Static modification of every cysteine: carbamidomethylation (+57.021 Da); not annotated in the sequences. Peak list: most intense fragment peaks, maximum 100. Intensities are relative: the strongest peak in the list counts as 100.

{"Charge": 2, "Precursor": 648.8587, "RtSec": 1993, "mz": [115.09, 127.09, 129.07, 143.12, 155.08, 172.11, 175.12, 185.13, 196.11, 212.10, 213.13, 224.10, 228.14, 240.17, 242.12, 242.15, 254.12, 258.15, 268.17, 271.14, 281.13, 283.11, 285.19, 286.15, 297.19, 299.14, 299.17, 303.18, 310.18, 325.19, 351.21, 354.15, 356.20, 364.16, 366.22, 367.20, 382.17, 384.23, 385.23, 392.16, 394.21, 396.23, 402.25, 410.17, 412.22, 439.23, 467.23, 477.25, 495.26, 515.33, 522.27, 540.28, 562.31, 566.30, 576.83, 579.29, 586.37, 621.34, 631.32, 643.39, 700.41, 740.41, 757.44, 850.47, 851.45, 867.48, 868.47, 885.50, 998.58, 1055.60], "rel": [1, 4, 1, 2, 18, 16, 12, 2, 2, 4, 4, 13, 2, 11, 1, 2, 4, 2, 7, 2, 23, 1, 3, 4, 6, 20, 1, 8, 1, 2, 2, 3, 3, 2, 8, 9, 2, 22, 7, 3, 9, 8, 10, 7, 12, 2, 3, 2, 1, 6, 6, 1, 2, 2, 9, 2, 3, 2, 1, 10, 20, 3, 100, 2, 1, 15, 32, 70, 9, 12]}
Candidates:
#1 SGPGIQGGGAIVQR [very high, 99%]
Share of listed intensity explained: 80%
Bonds covered: 12 of 13
Protein: Aryl hydrocarbon receptor nuclear translocator (ARNT, P27540)
Annotation: 127.09 -> internal GP-CO, 129.07 -> internal GA, 155.08 -> internal GP, 175.12 -> y1, 185.13 -> internal AI, 212.10 -> internal GPG, 224.10 -> b3-H2O, 228.14 -> internal VQ, 242.12 -> b3, 242.15 -> internal IQ, 268.17 -> internal PGI, 271.14 -> a4, 281.13 -> b4-H2O, 286.15 -> y2-NH3, 299.14 -> b4, 299.17 -> internal GIQ, 303.18 -> y2, 325.19 -> internal GPGI, 356.20 -> internal GIQG, 384.23 -> a5, 385.23 -> y3-NH3, 394.21 -> b5-H2O, 396.23 -> internal PGIQ, 402.25 -> y3, 412.22 -> b5, 515.33 -> y4, 522.27 -> b6-H2O, 540.28 -> b6, 576.83 -> y12^2, 579.29 -> b7-H2O, 586.37 -> y5, 643.39 -> y6, 700.41 -> y7, 740.41 -> y8-NH3, 757.44 -> y8, 868.47 -> y9-NH3, 885.50 -> y9, 998.58 -> y10, 1055.60 -> y11

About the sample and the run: The origin of the sample is Homo sapiens. Frag. method: HCD.